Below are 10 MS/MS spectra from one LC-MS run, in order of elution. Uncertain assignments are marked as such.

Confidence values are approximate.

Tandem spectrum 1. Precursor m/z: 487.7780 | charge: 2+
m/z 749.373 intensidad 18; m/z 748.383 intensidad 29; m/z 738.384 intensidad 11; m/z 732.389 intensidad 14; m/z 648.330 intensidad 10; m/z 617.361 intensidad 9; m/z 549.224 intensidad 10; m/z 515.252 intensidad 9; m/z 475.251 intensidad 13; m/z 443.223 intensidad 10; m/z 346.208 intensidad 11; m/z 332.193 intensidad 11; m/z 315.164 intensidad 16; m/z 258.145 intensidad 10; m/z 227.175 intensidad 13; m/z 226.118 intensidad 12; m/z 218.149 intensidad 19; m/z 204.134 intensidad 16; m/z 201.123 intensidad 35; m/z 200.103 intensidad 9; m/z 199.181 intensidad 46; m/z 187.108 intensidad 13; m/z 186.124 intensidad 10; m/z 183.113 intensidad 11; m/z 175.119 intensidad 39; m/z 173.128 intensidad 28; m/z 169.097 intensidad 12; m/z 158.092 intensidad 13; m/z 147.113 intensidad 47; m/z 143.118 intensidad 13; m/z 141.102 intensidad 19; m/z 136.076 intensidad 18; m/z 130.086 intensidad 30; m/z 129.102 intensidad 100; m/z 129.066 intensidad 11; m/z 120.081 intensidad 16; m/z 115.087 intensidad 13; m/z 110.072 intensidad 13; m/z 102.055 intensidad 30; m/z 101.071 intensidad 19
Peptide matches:
- IISSIEQK(+57.02) (20%)
- IISSIE(+57.02)QK (15%)
- other (65%)
The fragments leave the site open.
Observed mass: 973.541 Da
Fragment assignments, assuming the first: 101.071 (imm(Q)), 102.055 (imm(E)), 186.124 (y1-H2O), 187.108 (y1-NH3), 199.181 (a2), 204.134 (y1), 227.175 (b2), 315.164 (y2-NH3), 332.193 (y2), 443.223 (y3-H2O), 748.383 (y6)

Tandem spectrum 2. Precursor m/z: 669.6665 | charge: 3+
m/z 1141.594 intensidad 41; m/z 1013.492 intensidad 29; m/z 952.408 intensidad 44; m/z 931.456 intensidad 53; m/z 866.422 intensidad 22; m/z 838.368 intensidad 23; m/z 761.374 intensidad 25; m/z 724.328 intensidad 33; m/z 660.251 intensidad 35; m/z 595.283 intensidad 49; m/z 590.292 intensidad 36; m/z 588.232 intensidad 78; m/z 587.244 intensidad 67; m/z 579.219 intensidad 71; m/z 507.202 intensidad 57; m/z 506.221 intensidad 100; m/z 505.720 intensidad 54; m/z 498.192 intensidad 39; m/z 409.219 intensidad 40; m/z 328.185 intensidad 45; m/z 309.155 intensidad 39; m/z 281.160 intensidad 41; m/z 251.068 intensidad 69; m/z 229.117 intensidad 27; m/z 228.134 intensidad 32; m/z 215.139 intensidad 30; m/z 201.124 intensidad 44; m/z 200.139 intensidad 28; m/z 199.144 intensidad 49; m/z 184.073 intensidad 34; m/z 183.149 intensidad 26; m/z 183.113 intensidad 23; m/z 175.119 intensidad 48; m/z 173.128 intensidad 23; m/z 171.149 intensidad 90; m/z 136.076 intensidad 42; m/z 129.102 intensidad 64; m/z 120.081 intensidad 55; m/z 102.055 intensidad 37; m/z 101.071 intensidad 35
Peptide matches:
- VVEVSLADLQNNEADAYR picked at isotope +1 (90%)
Mods: none
Share of listed intensity explained: 30%
Protein: Small ribosomal subunit protein eS1 (D9Q98_004593, A0A9D4TR91)
Protein positions: 83-100
Observed mass: 2005.978 Da (M+1 peak)
Fragment assignments: 101.071 (imm(Q)), 102.055 (imm(E)), 136.076 (imm(Y)), 171.149 (a2), 175.119 (y1), 199.144 (b2), 328.185 (b3), 409.219 (y3), 595.283 (y5), 724.328 (y6), 838.368 (y7), 952.408 (y8)

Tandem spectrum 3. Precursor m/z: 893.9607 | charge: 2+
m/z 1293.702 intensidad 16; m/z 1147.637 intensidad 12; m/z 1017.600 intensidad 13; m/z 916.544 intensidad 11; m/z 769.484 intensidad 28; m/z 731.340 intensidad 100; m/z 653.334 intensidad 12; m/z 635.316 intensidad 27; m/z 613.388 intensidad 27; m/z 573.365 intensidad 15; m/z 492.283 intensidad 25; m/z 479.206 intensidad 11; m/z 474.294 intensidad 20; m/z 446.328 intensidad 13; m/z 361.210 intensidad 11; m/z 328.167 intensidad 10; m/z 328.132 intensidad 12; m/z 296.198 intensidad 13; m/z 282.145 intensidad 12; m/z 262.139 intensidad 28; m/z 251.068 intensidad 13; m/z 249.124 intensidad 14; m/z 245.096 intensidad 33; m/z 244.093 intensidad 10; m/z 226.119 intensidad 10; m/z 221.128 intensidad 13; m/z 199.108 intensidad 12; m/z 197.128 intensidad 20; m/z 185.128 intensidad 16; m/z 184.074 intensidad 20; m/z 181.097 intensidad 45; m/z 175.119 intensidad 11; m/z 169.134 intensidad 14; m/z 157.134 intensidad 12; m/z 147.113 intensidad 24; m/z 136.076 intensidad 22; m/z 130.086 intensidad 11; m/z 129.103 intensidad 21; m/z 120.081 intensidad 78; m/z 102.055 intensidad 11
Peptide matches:
- M(+15.99)PTFFETFPVVLVDK picked at isotope +1 (95%)
Mods: oxidation on M1
Share of listed intensity explained: 49%
Observed mass: 1785.907 Da (M+1 peak)
Fragment assignments: 102.055 (imm(E)), 120.081 (imm(F)), 129.103 (y1-H2O), 130.086 (y1-NH3), 147.113 (y1), 181.097 (b2-CH4SO), 245.096 (b2), 262.139 (y2), 282.145 (b3-CH4SO), 296.198 (int(PVV)), 328.132 (b3-H2O), 361.210 (y3), 474.294 (y4), 573.365 (y5), 769.484 (y7), 916.544 (y8), 1017.600 (y9), 1293.702 (y11)

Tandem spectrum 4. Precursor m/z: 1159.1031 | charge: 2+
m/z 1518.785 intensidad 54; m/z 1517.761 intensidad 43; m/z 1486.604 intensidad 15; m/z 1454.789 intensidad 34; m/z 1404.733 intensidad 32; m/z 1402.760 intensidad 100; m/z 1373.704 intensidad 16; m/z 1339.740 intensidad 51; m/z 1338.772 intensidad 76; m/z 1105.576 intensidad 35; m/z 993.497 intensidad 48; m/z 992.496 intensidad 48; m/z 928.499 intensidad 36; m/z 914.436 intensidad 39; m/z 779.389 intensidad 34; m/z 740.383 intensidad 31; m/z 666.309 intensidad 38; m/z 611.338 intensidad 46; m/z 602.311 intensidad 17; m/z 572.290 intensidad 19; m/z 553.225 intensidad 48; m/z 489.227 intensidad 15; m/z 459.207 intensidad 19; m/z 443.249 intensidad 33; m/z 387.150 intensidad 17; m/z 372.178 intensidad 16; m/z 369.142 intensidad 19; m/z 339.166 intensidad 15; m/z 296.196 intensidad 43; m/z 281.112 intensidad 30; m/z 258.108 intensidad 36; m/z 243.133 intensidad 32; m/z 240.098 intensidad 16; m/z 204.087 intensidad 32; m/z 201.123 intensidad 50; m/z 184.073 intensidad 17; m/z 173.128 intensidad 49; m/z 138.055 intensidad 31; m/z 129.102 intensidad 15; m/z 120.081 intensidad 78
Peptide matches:
- LSLEEQVDPSIIGGVILSM(+15.99)GDK picked at isotope +1 (90%)
Mods: oxidation on M19
Share of listed intensity explained: 58%
Protein: ATP synthase subunit O, mitochondrial (D9Q98_000578, A0A9D4TYM1)
Protein positions: 176-197
Observed mass: 2316.192 Da (M+1 peak)
Fragment assignments: 129.102 (y1-H2O), 173.128 (a2), 201.123 (b2), 240.098 (int(EQ-H2O)), 243.133 (int(LE)), 258.108 (int(EQ)), 296.196 (b3-H2O), 387.150 (int(EEQ)), 443.249 (b4), 459.207 (int(SLEE)), 489.227 (y5-CH4SO), 553.225 (y5), 572.290 (b5), 602.311 (y6-CH4SO), 666.309 (y6), 779.389 (y7), 914.436 (b8), 928.499 (y10-CH4SO), 992.496 (y10), 993.497 (b9-H2O), 1105.576 (y11), 1402.760 (y14), 1517.761 (y15)

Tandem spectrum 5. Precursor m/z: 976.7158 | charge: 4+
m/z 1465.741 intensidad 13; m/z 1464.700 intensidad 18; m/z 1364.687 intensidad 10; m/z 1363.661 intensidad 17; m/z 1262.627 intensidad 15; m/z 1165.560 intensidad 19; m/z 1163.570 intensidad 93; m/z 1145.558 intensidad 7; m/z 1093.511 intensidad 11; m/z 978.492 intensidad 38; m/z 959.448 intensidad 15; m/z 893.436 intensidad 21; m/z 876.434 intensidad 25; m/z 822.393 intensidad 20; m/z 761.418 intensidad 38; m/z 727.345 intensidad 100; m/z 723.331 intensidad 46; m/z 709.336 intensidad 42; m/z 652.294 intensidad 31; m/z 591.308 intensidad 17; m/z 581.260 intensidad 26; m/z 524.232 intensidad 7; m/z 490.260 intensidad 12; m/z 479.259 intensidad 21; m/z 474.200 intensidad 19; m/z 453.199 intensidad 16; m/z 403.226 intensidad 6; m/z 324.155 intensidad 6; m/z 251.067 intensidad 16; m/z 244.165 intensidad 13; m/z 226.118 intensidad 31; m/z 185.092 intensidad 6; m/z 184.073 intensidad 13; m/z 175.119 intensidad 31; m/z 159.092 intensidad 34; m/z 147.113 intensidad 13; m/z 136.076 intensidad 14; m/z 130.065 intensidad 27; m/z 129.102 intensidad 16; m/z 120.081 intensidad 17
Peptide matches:
- M(+15.99)TPQPGVPPEEAGAAVAAESSTGTWTTVWTDGLTSLDR picked at isotope +1 (85%)
- other (15%)
Mods: oxidation on M1
Share of listed intensity explained: 58%
Observed mass: 3902.834 Da (M+1 peak)
Fragment assignments: 159.092 (imm(W)), 175.119 (y1), 185.092 (b2-CH4SO), 226.118 (int(PQ)), 324.155 (int(PPE)), 403.226 (y3), 453.199 (int(PPEE)), 474.200 (b4), 479.259 (int(PQPGV)), 490.260 (y4), 524.232 (int(PPEEA)), 591.308 (y5), 709.336 (b7-H2O), 727.345 (b7), 761.418 (y7), 876.434 (y8), 1145.558 (y10-H2O), 1163.570 (y10), 1262.627 (y11), 1363.661 (y12)

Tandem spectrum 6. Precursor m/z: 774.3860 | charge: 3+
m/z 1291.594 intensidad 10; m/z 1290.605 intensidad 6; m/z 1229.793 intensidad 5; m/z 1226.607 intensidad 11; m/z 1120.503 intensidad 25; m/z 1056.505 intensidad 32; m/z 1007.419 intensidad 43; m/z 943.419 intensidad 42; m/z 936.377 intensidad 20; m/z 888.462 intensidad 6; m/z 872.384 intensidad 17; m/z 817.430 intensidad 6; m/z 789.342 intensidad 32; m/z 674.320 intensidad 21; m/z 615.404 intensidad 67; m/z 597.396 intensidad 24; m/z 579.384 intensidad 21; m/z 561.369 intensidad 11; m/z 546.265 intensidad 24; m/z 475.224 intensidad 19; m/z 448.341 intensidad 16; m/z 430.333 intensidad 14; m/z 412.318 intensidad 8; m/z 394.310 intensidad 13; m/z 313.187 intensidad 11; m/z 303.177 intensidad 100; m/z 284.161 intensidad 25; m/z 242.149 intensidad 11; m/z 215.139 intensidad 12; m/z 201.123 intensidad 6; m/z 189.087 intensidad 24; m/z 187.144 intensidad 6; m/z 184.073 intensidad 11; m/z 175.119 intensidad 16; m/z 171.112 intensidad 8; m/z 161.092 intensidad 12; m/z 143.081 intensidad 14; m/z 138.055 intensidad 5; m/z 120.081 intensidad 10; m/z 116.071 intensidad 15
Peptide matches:
- STLTDSLVAAAGIIAM(+15.99)DQAGDQR picked at isotope +1 (99%)
Mods: oxidation on M16
Share of listed intensity explained: 70%
Protein: Tr-type G domain-containing protein (D9Q98_008734, A0A9D4YUI2)
Protein positions: 33-55
Observed mass: 2320.136 Da (M+1 peak)
Fragment assignments: 143.081 (int(AA)), 161.092 (a2), 171.112 (int(VA)), 175.119 (y1), 187.144 (int(TL-CO)), 189.087 (b2), 201.123 (int(SL)), 215.139 (int(TL)), 242.149 (int(VAA)), 284.161 (b3-H2O), 303.177 (y2), 313.187 (int(VAAA)), 475.224 (y4), 546.265 (y5), 674.320 (y6), 789.342 (y7), 817.430 (b8), 872.384 (y8-CH4SO), 888.462 (b9), 936.377 (y8), 943.419 (y9-CH4SO), 1007.419 (y9), 1056.505 (y10-CH4SO), 1120.503 (y10), 1226.607 (y12-CH4SO), 1290.605 (y12)

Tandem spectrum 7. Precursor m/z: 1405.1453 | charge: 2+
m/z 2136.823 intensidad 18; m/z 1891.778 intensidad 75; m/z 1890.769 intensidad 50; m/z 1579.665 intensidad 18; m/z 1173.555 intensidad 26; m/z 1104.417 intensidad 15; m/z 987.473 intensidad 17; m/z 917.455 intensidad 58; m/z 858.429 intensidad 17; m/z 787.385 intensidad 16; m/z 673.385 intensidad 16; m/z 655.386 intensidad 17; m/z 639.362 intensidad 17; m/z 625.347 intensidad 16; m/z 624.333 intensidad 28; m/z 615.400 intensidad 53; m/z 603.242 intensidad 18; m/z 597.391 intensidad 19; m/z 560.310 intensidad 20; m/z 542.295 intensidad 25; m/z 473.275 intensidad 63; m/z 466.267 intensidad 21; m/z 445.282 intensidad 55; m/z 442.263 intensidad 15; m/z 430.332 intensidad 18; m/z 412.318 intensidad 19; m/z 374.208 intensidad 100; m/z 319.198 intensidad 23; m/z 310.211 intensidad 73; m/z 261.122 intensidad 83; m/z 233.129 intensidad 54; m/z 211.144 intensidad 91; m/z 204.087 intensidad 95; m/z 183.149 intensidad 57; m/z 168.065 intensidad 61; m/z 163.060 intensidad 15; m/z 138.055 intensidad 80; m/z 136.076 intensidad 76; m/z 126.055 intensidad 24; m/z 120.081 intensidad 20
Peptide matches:
- YPIVSIEDPFNEDDWEAYSAFTAK picked at isotope +2 (75%)
- YPIVSIEDPFN(+0.98)EDDWEAYSAFTAK picked at isotope +1 (25%)
The 1 Da shift has two readings: isotope or deamidation.
Protein: phosphopyruvate hydratase (D9Q98_009541, A0A9D4TFD6)
Protein positions: 389-412
Observed mass: 2808.276 Da (M+2 peak)
Fragment assignments, assuming the first: 120.081 (imm(F)), 136.076 (imm(Y)), 183.149 (int(PI-CO)), 211.144 (int(PI)), 233.129 (a2), 261.122 (b2), 310.211 (int(PIV)), 319.198 (y3), 374.208 (b3), 445.282 (a4), 466.267 (y4), 473.275 (b4), 542.295 (b5-H2O), 560.310 (b5), 603.242 (int(PFNED)), 624.333 (y6), 655.386 (b6-H2O), 673.385 (b6), 787.385 (y7), 858.429 (y8), 917.455 (b8), 987.473 (y9), 1173.555 (y10)

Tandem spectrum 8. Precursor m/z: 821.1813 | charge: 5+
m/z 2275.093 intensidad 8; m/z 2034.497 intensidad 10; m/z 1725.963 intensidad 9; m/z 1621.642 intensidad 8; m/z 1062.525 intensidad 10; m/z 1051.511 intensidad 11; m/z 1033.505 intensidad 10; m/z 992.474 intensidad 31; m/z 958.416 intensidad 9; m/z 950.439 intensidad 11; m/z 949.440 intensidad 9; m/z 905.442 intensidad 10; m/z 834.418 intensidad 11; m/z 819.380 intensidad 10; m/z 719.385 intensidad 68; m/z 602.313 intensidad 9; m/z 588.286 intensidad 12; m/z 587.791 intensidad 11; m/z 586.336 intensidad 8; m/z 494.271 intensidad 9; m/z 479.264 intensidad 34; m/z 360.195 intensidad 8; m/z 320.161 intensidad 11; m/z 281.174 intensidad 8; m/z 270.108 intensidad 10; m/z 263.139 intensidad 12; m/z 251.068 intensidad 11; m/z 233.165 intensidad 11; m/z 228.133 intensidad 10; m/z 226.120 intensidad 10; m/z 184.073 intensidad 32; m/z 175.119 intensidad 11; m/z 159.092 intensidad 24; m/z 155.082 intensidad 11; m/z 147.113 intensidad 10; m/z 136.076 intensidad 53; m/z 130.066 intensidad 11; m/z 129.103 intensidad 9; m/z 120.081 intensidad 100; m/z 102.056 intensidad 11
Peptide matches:
- FLGPYSDGLTPSYLNGEFPGDYGWDTSGLSADPQTFAR picked at isotope +3 (50%)
- FLGPYSDGLTPSYLN(+0.98)GEFPGDYGWDTSGLSADPQTFAR picked at isotope +2 (10%)
- other (40%)
The 1 Da shift has two readings: isotope or deamidation.
Observed mass: 4100.870 Da (M+3 peak)
Fragment assignments, assuming the first: 102.056 (imm(E)), 120.081 (imm(F)), 136.076 (imm(Y)), 155.082 (int(GP)), 159.092 (imm(W)), 175.119 (y1), 226.120 (int(PQ)), 228.133 (int(LN)), 233.165 (a2), 270.108 (int(PGD)), 320.161 (int(TFA)), 360.195 (y6++), 494.271 (y4), 719.385 (y6), 819.380 (b8-H2O), 834.418 (y7), 905.442 (y8), 992.474 (y9), 1033.505 (b10-H2O), 1051.511 (b10)

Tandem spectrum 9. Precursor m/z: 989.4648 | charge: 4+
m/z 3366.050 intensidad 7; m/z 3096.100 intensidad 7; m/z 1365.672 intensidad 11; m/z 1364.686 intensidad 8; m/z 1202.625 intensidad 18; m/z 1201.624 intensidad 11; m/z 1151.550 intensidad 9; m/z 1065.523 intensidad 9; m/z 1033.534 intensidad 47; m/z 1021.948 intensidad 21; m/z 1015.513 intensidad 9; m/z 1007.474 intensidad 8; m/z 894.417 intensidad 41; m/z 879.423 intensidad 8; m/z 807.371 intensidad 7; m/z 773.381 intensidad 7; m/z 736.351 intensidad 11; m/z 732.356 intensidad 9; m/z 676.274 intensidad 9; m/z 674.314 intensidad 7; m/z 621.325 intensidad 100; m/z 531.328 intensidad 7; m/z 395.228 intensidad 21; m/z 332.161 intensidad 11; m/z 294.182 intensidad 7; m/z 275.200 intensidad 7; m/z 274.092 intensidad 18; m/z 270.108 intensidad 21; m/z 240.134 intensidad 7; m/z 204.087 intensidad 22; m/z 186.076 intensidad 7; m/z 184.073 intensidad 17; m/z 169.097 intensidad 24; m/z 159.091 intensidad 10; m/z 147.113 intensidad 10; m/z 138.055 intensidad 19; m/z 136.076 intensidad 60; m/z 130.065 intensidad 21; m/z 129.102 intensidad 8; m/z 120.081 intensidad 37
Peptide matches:
- FLGPFSDGLVPAYLTGEFPGDYGWDTSGLSADPETFK picked at isotope +1 (90%)
Mods: none
Share of listed intensity explained: 71%
Protein: Chlorophyll a-b binding protein, chloroplastic (D9Q98_003898, A0A9D4YXW0)
Protein positions: 46-82
Observed mass: 3953.830 Da (M+1 peak)
Fragment assignments: 120.081 (imm(F)), 129.102 (y1-H2O), 136.076 (imm(Y)), 147.113 (y1), 159.091 (imm(W)), 169.097 (int(PA)), 270.108 (int(PGD)), 294.182 (y2), 332.161 (int(PFS)), 395.228 (y3), 621.325 (y5), 676.274 (int(PGDYGW)), 736.351 (y6), 894.417 (y8), 1015.513 (b10-H2O), 1021.948 (y19++), 1033.534 (b10), 1151.550 (y11), 1201.624 (b12), 1202.625 (b12 iso1), 1364.686 (b13)

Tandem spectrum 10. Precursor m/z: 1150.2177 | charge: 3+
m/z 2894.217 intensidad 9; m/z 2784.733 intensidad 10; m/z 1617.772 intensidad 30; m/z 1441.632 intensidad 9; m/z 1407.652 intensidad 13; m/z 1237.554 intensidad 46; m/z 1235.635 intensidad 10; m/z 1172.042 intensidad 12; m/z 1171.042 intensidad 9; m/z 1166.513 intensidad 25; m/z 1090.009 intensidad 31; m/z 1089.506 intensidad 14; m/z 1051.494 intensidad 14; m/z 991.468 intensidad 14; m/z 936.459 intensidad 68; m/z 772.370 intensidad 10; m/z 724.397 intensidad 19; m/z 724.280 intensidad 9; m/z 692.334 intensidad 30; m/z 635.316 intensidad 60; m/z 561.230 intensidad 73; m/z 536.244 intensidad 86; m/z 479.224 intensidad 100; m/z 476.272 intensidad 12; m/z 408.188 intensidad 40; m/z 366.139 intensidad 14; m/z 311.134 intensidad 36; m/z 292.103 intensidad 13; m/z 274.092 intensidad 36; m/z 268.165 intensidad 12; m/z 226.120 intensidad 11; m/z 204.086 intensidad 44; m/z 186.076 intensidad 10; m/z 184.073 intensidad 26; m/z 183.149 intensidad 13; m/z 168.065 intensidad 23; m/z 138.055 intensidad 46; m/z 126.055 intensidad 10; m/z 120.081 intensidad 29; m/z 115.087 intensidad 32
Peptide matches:
- VN(+0.98)GGPAGVGLDAVYPGGSFDPLGLADDPDTFSELK (90%)
Mods: deamidation on N2
Share of listed intensity explained: 70%
Protein: Chlorophyll a-b binding protein, chloroplastic (D9Q98_006051, A0A9D4Z0X1)
Protein positions: 180-214
Observed mass: 3447.631 Da
Fragment assignments: 120.081 (imm(F)), 226.120 (int(GPA)), 268.165 (int(PLG)), 311.134 (b4-H2O), 408.188 (b5-H2O), 476.272 (y4), 479.224 (b6-H2O), 536.244 (b7-H2O), 561.230 (int(PGGSFD)), 635.316 (b8-H2O), 692.334 (b9-H2O), 724.397 (y6), 936.459 (y8), 991.468 (b12-H2O), 1051.494 (y9), 1089.506 (y21++), 1090.009 (y21++ iso1), 1166.513 (y10), 1171.042 (y22++), 1237.554 (y11), 1407.652 (y13), 1617.772 (y15)

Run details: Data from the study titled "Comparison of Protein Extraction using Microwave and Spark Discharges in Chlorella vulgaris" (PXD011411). Species: Chlorella vulgaris. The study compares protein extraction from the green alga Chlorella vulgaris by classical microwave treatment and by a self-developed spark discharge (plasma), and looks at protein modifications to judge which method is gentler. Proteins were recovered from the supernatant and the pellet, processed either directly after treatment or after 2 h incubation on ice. Sample details: material: whole cells; treatment: spark discharge; extract: pellet; time: directly processed. The digest was prepared with trypsin. MS instrument: Q Exactive | fragmentation: HCD.